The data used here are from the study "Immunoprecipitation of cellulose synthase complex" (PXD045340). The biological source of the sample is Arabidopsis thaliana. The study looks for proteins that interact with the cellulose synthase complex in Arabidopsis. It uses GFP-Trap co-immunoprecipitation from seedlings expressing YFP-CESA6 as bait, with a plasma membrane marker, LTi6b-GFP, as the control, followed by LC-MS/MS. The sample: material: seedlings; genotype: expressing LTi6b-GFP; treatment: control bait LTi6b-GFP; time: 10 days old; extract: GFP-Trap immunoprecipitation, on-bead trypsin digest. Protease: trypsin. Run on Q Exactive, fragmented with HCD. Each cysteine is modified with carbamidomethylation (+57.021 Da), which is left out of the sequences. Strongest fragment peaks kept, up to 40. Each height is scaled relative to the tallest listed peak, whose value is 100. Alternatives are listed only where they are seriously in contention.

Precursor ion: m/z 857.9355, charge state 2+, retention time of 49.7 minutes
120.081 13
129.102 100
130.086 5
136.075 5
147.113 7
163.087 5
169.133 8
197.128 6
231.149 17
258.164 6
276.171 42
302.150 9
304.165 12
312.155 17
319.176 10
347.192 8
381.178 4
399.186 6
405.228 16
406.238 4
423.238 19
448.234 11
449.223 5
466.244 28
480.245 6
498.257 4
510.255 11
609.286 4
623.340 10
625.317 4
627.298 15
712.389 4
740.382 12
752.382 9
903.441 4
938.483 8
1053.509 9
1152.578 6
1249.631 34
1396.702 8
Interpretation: (carb)-FKFPVDSVELYAEK
Assignment confidence: 85%
Mods: carbamylation on the N-terminus
Monoisotopic mass: 1713.8614 Da
Precursor mass error: -2.9 ppm
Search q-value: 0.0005
Order not shown by the fragments: F1-K2, S7-V8, A12-E13
Ion assignments: 120.08 (imm. F), 129.10 (y1-H2O), 130.09 (y1-NH3), 136.08 (imm. Y), 147.11 (y1), 163.09 (a1), 169.13 (int. PV-CO), 197.13 (int. PV), 276.17 (int. KF), 302.15 (b2-NH3), 312.16 (int. PVD), 319.18 (b2), 347.19 (y3), 399.19 (int. PVDS), 448.23 (b3-H2O), 449.22 (b3-NH3), 466.24 (b3), 498.26 (int. PVDSV), 510.26 (y4), 623.34 (y5), 625.32 (y11++), 627.30 (int. PVDSVE), 752.38 (y6), 938.48 (y8), 1053.51 (y9), 1152.58 (y10), 1249.63 (y11), 1396.70 (y12)